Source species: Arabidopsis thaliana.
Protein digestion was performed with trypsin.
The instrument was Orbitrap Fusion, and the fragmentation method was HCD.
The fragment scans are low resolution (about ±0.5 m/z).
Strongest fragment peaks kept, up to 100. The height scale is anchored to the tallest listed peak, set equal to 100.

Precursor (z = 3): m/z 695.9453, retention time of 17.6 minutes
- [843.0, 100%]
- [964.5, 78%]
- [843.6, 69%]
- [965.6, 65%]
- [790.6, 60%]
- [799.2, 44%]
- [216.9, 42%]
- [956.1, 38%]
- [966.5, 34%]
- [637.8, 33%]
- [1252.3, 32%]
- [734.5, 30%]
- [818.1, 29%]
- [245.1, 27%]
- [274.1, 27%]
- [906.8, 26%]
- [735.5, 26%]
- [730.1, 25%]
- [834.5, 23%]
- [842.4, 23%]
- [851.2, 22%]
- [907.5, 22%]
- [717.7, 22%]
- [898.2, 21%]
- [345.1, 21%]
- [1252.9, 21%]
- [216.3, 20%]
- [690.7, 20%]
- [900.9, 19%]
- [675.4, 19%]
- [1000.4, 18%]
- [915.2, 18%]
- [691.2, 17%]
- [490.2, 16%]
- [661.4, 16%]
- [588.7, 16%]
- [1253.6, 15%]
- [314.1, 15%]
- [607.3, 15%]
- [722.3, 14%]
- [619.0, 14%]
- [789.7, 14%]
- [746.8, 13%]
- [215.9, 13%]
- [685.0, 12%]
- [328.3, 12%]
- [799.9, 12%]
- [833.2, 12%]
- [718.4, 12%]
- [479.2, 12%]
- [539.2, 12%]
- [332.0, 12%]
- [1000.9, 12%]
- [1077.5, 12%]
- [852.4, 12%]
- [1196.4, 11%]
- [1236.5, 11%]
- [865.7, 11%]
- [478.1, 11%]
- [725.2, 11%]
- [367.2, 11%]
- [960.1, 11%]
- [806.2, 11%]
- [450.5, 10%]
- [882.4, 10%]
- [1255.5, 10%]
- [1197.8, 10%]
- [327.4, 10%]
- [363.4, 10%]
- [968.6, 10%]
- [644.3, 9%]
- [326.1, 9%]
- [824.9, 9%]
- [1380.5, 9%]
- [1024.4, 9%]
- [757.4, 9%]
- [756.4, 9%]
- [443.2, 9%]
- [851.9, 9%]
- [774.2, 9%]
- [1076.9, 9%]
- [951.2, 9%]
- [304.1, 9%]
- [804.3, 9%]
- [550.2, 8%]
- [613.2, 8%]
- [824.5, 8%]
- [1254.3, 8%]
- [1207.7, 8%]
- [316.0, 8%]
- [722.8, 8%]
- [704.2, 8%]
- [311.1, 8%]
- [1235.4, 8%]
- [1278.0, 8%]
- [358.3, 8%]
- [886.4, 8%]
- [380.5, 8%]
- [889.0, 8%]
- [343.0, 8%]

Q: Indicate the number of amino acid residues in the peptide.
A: Residues: 19.

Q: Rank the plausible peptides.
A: SADESESKGTQDEDEDSEK
Certainty: 99%
Also possible: none

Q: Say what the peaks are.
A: 478.1 (y4+) | 607.3 (y5+) | 722.3 (y6+) | 851.2 (y7+) | 1252.3 (y11+) | 1380.5 (y12+) | 690.7 (y12++) | 734.5 (y13++) | 799.2 (y14++) | 842.4 (y15++) | 906.8 (y16++) | 964.5 (y17++) | 274.1 (b3+) | 490.2 (b5+) | 1235.4 (b12+)

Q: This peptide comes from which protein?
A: Ubiquitin carboxyl-terminal hydrolase 2 (UBP2, Q8W4N3), residues 806 to 824 (not unique: other genes encoding it, 3).

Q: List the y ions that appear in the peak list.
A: y4, y5, y6, y7, y11, y12, y13, y14, y15, y16 and y17.